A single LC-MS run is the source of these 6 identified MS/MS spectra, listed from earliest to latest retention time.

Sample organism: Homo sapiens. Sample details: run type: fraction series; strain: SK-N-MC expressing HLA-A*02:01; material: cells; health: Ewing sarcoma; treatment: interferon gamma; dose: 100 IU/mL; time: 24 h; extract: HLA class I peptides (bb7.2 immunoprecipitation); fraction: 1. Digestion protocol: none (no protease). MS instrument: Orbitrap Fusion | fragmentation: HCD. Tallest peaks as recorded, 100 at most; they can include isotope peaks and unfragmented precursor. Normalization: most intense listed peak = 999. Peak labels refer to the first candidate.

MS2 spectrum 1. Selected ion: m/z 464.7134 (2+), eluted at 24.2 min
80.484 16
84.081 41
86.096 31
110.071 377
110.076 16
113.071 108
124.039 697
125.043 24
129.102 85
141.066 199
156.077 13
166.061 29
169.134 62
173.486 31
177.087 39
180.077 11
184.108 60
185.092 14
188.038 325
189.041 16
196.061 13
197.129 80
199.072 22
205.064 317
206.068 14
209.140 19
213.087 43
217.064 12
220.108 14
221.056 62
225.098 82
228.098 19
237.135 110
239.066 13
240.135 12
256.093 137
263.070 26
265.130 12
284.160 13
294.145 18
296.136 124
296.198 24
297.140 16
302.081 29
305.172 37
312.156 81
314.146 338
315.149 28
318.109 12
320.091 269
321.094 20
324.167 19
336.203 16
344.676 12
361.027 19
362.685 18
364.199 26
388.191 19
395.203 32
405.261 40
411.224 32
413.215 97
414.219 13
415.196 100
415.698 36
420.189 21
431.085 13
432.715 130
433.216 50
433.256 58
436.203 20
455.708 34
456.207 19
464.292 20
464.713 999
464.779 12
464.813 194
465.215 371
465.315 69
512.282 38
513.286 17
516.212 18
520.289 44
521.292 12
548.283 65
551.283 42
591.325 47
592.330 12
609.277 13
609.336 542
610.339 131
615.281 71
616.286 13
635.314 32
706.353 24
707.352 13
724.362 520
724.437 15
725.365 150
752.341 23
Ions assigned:
* 110.071 = immonium H
* 141.066 = b2-CH4SO
* 169.134 = PV-CO internal
* 177.087 = y2
* 185.092 = DP-CO internal
* 197.129 = PV internal
* 205.064 = b2
* 206.068 = b2 isotope
* 209.140 = VH-CO internal
* 213.087 = DP internal
* 225.098 = HS internal
* 237.135 = VH internal
* 256.093 = b3-CH4SO
* 263.070 = M[Oxidation]D internal
* 296.136 = y3-H2O
* 296.198 = PVV internal
* 297.140 = y3-H2O isotope
* 302.081 = b3-H2O
* 305.172 = y6²⁺
* 312.156 = DPV internal
* 314.146 = y3
* 315.149 = y3 isotope
* 320.091 = b3
* 321.094 = b3 isotope
* 324.167 = VHS internal
* 336.203 = VVH internal
* 362.685 = y7²⁺
* 395.203 = y4-H2O
* 411.224 = DPVV internal
* 413.215 = y4
* 414.219 = y4 isotope
* 420.189 = b8²⁺
* 432.715 = precursor-CH4SO²⁺
* 433.216 = precursor-CH4SO²⁺ isotope
* 433.256 = PVVH internal
* 436.203 = y8²⁺
* 455.708 = precursor-H2O²⁺
* 456.207 = precursor-H2O²⁺ isotope
* 464.713 = precursor²⁺
* 465.215 = precursor²⁺ isotope
* 512.282 = y5
* 513.286 = y5 isotope
* 516.212 = b5
* 520.289 = PVVHS internal
* 521.292 = PVVHS internal isotope
* 551.283 = b6-CH4SO
* 591.325 = y6-H2O
* 592.330 = y6-H2O isotope
* 609.336 = y6
* 610.339 = y6 isotope
* 615.281 = b6
* 616.286 = b6 isotope
* 706.353 = y7-H2O
* 707.352 = y7-H2O isotope
* 724.362 = y7
* 725.365 = y7 isotope
* 752.341 = b7
ID: GM[Oxidation]DPVVHSA (confident, 99%)

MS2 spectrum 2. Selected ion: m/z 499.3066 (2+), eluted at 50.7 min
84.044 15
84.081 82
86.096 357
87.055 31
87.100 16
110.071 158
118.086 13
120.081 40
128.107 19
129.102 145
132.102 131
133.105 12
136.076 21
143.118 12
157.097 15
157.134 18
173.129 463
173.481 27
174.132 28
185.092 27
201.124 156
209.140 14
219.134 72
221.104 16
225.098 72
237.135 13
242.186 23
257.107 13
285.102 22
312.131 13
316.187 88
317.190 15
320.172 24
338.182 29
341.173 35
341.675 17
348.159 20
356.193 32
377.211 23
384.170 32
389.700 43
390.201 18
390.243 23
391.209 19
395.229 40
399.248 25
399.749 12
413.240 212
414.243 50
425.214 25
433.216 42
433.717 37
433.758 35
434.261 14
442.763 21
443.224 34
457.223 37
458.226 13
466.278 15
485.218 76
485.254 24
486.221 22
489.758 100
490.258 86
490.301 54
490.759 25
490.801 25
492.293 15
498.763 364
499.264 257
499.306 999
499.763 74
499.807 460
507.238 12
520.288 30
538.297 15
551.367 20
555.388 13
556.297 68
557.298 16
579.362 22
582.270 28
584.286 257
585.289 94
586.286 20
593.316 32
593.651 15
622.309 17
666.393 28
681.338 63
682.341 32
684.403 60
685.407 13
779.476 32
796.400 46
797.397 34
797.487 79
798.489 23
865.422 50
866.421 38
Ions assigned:
* 84.081 = immonium K-NH3
* 86.096 = immonium L/I
* 87.100 = immonium L/I isotope
* 110.071 = immonium H
* 132.102 = y1
* 133.105 = y1 isotope
* 173.129 = a2
* 174.132 = a2 isotope
* 201.124 = b2
* 219.134 = y2
* 225.098 = SH internal
* 242.186 = LK internal
* 312.131 = SHS internal
* 338.182 = y3-H2O
* 356.193 = y3
* 390.243 = b7²⁺
* 399.248 = y7²⁺
* 399.749 = y7²⁺ isotope
* 425.214 = y4-H2O
* 433.758 = b8²⁺
* 434.261 = b8²⁺ isotope
* 443.224 = y4
* 466.278 = KISH internal
* 490.301 = precursor-H2O²⁺
* 490.801 = precursor-H2O²⁺ isotope
* 499.306 = precursor²⁺
* 499.807 = precursor²⁺ isotope
* 538.297 = y5-H2O
* 555.388 = b5
* 666.393 = y6-H2O
* 684.403 = y6
* 685.407 = y6 isotope
* 779.476 = b7
* 797.487 = y7
* 798.489 = y7 isotope
ID: SILKISHSL (confident, 99%)
Likely co-fragmented peptide: SLM[Oxidation]HVPPSL (2+, m/z 498.76): y3 316.187, b3 348.159, y4 413.240, b4 485.218, b5 584.286, b6 681.338, y7 796.400, b8 865.422

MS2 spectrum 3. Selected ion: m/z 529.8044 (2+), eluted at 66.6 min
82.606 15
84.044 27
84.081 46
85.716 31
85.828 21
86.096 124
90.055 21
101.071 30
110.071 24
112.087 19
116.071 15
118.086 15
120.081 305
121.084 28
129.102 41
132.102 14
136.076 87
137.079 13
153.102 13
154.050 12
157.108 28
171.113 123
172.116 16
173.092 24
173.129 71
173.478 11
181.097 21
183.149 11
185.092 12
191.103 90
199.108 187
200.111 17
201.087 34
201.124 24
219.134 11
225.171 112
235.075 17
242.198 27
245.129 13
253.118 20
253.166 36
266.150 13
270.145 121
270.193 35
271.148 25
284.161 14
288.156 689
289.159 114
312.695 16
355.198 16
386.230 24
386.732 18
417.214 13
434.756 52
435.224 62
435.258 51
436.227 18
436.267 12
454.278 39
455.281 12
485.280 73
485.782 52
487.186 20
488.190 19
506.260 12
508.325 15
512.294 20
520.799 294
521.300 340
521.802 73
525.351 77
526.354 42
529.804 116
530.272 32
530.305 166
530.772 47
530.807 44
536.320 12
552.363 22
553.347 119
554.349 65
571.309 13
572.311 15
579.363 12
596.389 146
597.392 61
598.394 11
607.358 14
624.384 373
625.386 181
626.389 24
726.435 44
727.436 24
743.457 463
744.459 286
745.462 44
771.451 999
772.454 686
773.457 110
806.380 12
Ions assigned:
* 86.096 = immonium L/I
* 90.055 = y1
* 112.087 = immonium R-NH3
* 120.081 = immonium F
* 121.084 = immonium F isotope
* 171.113 = VA internal
* 172.116 = VA internal isotope
* 173.092 = y2-H2O
* 181.097 = PT-H2O internal
* 185.092 = PS internal
* 191.103 = y2
* 199.108 = PT internal
* 200.111 = PT internal isotope
* 242.198 = a2
* 245.129 = FP internal
* 253.166 = b2-NH3
* 266.150 = PSV-H2O internal
* 270.145 = y3-H2O
* 270.193 = b2
* 271.148 = y3-H2O isotope
* 284.161 = PSV internal
* 288.156 = y3
* 289.159 = y3 isotope
* 312.695 = b6²⁺
* 355.198 = PSVA internal
* 386.230 = b7²⁺
* 386.732 = b7²⁺ isotope
* 417.214 = y4-H2O
* 434.756 = b8²⁺
* 435.224 = y4
* 435.258 = b8²⁺ isotope
* 436.227 = y4 isotope
* 436.267 = b4-H2O
* 454.278 = b4
* 455.281 = b4 isotope
* 485.280 = b9²⁺
* 485.782 = b9²⁺ isotope
* 506.260 = y5
* 520.799 = precursor-H2O²⁺
* 521.300 = precursor-H2O²⁺ isotope
* 521.802 = precursor-H2O²⁺ 2nd isotope
* 525.351 = a5
* 526.354 = a5 isotope
* 529.804 = precursor²⁺
* 536.320 = b5-NH3
* 553.347 = b5
* 554.349 = b5 isotope
* 596.389 = a6
* 597.392 = a6 isotope
* 598.394 = a6 2nd isotope
* 607.358 = b6-NH3
* 624.384 = b6
* 625.386 = b6 isotope
* 626.389 = b6 2nd isotope
* 743.457 = a7
* 744.459 = a7 isotope
* 745.462 = a7 2nd isotope
* 771.451 = b7
* 772.454 = b7 isotope
* 773.457 = b7 2nd isotope
ID: RLPSVAFPTA (confident, 99%)

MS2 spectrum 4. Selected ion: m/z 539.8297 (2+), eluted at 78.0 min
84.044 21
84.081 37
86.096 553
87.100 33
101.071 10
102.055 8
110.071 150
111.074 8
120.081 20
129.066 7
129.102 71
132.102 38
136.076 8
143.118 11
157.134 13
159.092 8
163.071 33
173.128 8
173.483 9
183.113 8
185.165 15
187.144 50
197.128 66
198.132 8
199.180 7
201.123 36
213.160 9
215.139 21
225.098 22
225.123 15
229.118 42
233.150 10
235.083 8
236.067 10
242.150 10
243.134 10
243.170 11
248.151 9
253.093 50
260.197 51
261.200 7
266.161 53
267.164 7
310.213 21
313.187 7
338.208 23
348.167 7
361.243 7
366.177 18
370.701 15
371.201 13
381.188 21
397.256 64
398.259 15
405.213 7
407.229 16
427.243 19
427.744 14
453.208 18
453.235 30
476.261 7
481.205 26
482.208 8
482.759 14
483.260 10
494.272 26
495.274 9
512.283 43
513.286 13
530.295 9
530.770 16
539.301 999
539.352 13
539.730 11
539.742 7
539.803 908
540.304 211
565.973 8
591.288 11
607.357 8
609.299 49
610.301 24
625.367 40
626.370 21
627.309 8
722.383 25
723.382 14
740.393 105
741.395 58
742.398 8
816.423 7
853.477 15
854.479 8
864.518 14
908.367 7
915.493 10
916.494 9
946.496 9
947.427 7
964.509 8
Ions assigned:
* 84.044 = immonium Q-NH3
* 84.081 = immonium K-NH3
* 86.096 = immonium L/I
* 87.100 = immonium L/I isotope
* 101.071 = immonium Q
* 132.102 = y1
* 136.076 = immonium Y
* 187.144 = a2
* 197.128 = b2-H2O
* 198.132 = b2-H2O isotope
* 215.139 = b2
* 233.150 = y2
* 310.213 = b3-H2O
* 361.243 = y3
* 405.213 = LQY internal
* 864.518 = y7
ID: TILQYVKTL (fairly confident, 95%)

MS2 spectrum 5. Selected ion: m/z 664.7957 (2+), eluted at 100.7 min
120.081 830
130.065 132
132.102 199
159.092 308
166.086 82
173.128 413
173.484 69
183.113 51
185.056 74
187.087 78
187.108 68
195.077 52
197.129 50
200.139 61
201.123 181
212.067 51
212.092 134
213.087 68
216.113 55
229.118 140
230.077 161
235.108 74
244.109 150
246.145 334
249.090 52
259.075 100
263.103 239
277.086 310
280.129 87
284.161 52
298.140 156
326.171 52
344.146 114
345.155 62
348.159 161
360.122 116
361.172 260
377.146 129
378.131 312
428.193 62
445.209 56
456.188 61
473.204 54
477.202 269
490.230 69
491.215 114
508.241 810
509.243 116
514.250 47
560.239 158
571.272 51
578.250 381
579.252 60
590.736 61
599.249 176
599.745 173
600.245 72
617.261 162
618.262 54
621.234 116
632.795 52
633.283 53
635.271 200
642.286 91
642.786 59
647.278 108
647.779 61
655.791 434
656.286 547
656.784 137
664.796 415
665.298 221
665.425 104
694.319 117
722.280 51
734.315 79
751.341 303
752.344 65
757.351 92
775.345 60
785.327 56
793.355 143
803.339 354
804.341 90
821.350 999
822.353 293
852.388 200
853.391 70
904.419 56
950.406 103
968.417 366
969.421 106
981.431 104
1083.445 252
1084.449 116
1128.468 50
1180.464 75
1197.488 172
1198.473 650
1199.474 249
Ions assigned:
* 120.081 = immonium F
* 132.102 = y1
* 159.092 = immonium W
* 173.128 = a2
* 183.113 = b2-H2O
* 201.123 = b2
* 216.113 = GW-CO internal
* 229.118 = y2-NH3
* 230.077 = DN internal
* 235.108 = FD-CO internal
* 244.109 = GW internal
* 246.145 = y2
* 249.090 = M[Oxidation]E-CO internal
* 259.075 = M[Oxidation]E-H2O internal
* 263.103 = FD internal
* 277.086 = M[Oxidation]E internal
* 284.161 = b3-CH4SO
* 344.146 = y3-NH3
* 345.155 = TGW internal
* 348.159 = b3
* 360.122 = M[Oxidation]ET-H2O internal
* 361.172 = y3
* 377.146 = FDN internal
* 378.131 = M[Oxidation]ET internal
* 477.202 = b4
* 490.230 = y4-H2O
* 491.215 = y4-NH3
* 508.241 = y4
* 509.243 = y4 isotope
* 514.250 = b5-CH4SO
* 560.239 = b5-H2O
* 571.272 = b6-CH4SO
* 578.250 = b5
* 579.252 = b5 isotope
* 617.261 = b6-H2O
* 618.262 = b6-H2O isotope
* 632.795 = precursor-CH4SO²⁺
* 635.271 = b6
* 655.791 = precursor-H2O²⁺
* 656.286 = precursor-NH3²⁺
* 656.784 = precursor-NH3²⁺ isotope
* 664.796 = precursor²⁺
* 665.298 = precursor²⁺ isotope
* 694.319 = y5
* 734.315 = y6-NH3
* 751.341 = y6
* 752.344 = y6 isotope
* 757.351 = b7-CH4SO
* 793.355 = a7
* 803.339 = b7-H2O
* 804.341 = b7-H2O isotope
* 821.350 = b7
* 822.353 = b7 isotope
* 852.388 = y7
* 853.391 = y7 isotope
* 904.419 = b8-CH4SO
* 950.406 = b8-H2O
* 968.417 = b8
* 969.421 = b8 isotope
* 981.431 = y8
* 1083.445 = b9
* 1084.449 = b9 isotope
* 1128.468 = y9
* 1180.464 = b10-NH3
* 1197.488 = b10
ID: SLM[Oxidation]ETGWFDNL (confident, 99%)

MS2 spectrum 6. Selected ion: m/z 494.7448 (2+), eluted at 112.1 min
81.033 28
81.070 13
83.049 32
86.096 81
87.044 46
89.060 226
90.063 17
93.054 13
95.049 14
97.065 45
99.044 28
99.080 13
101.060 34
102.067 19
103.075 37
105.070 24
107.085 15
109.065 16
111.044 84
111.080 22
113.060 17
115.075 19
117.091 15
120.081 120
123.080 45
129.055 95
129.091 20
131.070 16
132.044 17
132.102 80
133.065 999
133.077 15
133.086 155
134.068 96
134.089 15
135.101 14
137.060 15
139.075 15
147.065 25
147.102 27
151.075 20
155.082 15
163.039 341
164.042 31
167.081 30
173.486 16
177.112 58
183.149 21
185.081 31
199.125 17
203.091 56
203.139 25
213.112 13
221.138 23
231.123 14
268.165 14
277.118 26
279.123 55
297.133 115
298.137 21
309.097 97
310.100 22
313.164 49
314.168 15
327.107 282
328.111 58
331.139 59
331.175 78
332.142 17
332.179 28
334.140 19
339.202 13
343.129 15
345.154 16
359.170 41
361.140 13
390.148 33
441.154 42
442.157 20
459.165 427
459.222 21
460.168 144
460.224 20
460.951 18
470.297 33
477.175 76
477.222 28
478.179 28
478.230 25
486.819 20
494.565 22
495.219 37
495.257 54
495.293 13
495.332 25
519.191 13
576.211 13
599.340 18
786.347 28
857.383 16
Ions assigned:
* 86.096 = immonium L/I
* 120.081 = immonium F
* 132.102 = y1
* 203.139 = y2
* 390.148 = b3
* 470.297 = y5
* 519.191 = b4
* 576.211 = b5
* 599.340 = y6
* 786.347 = b7
* 857.383 = b8
ID: [Gln->pyro-Glu]-QMFEGPLAL (fairly confident, 90%)